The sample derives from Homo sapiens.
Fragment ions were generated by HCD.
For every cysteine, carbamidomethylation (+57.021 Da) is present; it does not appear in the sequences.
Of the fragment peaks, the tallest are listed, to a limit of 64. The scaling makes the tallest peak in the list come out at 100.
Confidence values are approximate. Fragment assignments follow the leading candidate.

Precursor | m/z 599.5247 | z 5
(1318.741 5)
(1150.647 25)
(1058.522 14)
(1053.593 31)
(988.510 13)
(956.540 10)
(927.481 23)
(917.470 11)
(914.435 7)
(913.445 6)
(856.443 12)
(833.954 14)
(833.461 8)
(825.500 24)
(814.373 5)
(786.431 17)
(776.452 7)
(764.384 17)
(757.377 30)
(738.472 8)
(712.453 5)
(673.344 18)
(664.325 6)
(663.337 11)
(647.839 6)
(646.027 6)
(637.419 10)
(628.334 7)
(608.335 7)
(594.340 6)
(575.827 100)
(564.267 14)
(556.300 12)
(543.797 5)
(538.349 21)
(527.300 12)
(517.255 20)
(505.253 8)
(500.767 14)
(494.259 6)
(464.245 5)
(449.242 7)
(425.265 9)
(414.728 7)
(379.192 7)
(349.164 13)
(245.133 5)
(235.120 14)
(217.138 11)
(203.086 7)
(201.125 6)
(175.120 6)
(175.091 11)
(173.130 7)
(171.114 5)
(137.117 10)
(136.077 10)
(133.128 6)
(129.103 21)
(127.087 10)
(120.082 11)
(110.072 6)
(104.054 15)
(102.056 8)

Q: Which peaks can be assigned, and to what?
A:
m/z 175.120: y_1
m/z 425.265: y_3
m/z 538.349: y_4
m/z 637.419: y_5
m/z 738.472: y_6
m/z 825.500: y_7
m/z 956.540: y_8
m/z 1053.593: y_9
m/z 527.300: y_9++
m/z 1150.647: y_10
m/z 575.827: y_10++
m/z 1318.741: y_12
m/z 833.954: y_15++
m/z 556.300: y_15+++
m/z 608.335: y_17+++
m/z 646.027: y_18+++
m/z 628.334: b_5
m/z 757.377: b_6
m/z 379.192: b_6++
m/z 856.443: b_7
m/z 927.481: b_8
m/z 464.245: b_8++
m/z 1058.522: b_9
m/z 171.114: int. VA
m/z 173.130: int. TV-CO
m/z 175.091: int. AM-CO
m/z 201.125: int. TV
m/z 203.086: int. AM
m/z 217.138: int. ML-CO
m/z 235.120: int. PH
m/z 245.133: int. ML
m/z 349.164: int. PHN
m/z 517.255: int. PHNPA
m/z 102.056: Imm-E
m/z 104.054: Imm-M
m/z 110.072: Imm-H

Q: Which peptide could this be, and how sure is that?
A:
#1 LKEEQEVAMLGVPHNPAPPMSTVIHIR | 99%

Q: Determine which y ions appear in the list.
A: y1, y3, y4, y5, y6, y7, y8, y9, y10, y12, y15, y17 and y18.

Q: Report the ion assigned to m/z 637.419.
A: The ion y_5 gives the peak at m/z 637.419; it corresponds to the last 5 residues (VIHIR), charge 1+.